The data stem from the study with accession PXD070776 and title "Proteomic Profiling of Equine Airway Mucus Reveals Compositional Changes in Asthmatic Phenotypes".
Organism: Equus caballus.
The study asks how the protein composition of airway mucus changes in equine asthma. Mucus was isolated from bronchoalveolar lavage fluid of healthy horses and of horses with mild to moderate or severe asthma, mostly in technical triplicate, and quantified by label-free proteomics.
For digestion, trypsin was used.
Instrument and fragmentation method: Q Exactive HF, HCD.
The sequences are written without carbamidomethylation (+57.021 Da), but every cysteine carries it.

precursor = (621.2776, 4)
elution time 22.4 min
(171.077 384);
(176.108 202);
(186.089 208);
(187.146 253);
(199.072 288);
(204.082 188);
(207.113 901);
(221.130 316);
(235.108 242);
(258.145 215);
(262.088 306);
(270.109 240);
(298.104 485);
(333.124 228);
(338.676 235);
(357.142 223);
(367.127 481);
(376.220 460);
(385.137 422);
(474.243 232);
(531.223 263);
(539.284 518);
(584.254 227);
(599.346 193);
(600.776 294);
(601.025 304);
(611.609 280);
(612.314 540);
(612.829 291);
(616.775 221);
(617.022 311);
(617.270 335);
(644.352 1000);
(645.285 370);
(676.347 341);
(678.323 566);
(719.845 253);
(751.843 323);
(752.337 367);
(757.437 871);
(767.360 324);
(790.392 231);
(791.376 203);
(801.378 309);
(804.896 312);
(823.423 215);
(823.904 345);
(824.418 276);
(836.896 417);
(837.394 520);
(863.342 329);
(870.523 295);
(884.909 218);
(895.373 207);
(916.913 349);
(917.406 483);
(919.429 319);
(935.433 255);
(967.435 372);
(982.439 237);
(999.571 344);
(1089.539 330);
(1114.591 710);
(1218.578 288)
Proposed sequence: QGESFTCAVM[Oxidation]HEAVENHYTQK
P(correct): 99%
Modified residues: oxidation on M10
Share of listed intensity explained: 47%
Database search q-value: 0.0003
Protein's organism: Equus caballus
Precursor neutral mass: 2481.081 Da
Residues the ladder does not order: Q1-G2, E3-F5, A13-V14, T19-K21
What each peak is: y3 +TQK at 376.220, y4 +Y at 539.284, y5 +H at 676.347, y5^2+ at 338.676, y6 +N at 790.392, y7 +E at 919.429, y9 +AV at 1089.539, y10 +E at 1218.578, y11^2+ +H at 678.323, y12^2+ +M[Oxidation] at 751.843, y13^2+ +V at 801.378, y14^2+ +A at 836.896, y15^2+ +C at 916.913, y15^3+ at 611.609, y16^2+ +T at 967.435, y16^3+ at 645.285, b2 +QG at 186.089, y2-NH3 at 258.145, y12-CH4SO^2+ at 719.845, y14-CH4SO^2+ at 804.896, y15-CH4SO^2+ at 884.909, y16-CH4SO^2+ at 935.433, b3-NH3 at 298.104, b4-NH3 at 385.137, b5-H2O at 531.223, b8-H2O at 863.342, b16-NH3^2+ at 895.373, p-H2O^4+ at 616.775, p-NH3^4+ at 617.022, int TCA at 333.124, p-NH3^4+ 13C at 617.270, y14^2+ 13C at 837.394